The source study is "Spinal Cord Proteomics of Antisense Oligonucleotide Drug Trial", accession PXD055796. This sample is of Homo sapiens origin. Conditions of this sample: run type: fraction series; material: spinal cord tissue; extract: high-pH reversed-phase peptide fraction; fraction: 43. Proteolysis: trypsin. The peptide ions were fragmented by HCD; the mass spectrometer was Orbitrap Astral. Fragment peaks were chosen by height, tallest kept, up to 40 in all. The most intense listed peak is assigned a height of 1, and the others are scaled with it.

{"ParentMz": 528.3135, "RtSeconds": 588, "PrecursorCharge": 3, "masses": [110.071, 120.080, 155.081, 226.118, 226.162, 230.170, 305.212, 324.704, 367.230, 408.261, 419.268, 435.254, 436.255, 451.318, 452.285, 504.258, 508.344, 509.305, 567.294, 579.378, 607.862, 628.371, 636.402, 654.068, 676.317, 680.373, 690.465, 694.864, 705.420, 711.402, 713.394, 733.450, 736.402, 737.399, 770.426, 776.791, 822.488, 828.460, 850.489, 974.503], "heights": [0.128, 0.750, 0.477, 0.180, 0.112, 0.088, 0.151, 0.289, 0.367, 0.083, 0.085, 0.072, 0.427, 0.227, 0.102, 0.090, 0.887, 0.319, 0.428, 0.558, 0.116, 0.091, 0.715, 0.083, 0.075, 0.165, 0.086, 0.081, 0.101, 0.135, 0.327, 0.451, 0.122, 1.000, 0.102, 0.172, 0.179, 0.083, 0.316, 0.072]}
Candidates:
  [TMTpro]-MMIGLPGAGK[TMTpro] (firm)
PTMs: a TMTpro tag on the N-terminus and a TMTpro tag on K10; Formula: C58[13C]14H125N13[15N]4O17S2; Calculated monoisotopic mass: 1581.9232 Da; Intensity explained: 66%; Bonds covered: 9 of 9; Protein match: Heterogeneous nuclear ribonucleoprotein U (HNRNPU, Q00839); Organism: Homo sapiens; Observed mass: 1581.919 Da; Termini: one end was not made by the enzyme; Stretches of unproven order: none
Peak annotations: 451.318 (y1+), 226.162 (y1++), 508.344 (y2+), 579.378 (y3+), 636.402 (y4+), 733.450 (y5+), 367.230 (y5++), 452.285 (y7++), 436.255 (b1+), 567.294 (b2+), 680.373 (b3+), 737.399 (b4+), 850.489 (b5+), 408.261 (a1+), 822.488 (a5+), 155.081 (int. PG), 226.118 (int. PGA), 305.212 (intact tag)